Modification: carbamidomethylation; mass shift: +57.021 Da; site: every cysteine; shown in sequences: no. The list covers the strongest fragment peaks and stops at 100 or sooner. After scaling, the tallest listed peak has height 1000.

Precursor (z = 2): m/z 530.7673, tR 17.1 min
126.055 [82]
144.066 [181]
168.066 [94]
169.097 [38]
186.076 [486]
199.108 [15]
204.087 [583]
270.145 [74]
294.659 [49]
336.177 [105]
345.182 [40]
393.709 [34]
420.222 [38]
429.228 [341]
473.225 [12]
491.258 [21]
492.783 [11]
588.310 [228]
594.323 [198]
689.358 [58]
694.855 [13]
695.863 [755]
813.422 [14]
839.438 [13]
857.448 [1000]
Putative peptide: no reliable match

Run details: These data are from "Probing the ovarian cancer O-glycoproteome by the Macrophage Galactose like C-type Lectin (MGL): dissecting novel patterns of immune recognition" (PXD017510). Sample species: Homo sapiens. Experimental condition: strain: OVCAR-3; material: secretome (conditioned culture medium); genotype: COSMC knockout (SimpleCell); medium: RPMI 1640 with 10% fetal calf serum; health: ovarian cancer; extract: VVA lectin weak affinity chromatography Tn-glycopeptide enrichment. Digest: trypsin. Instrument and fragmentation method: Orbitrap Fusion, HCD.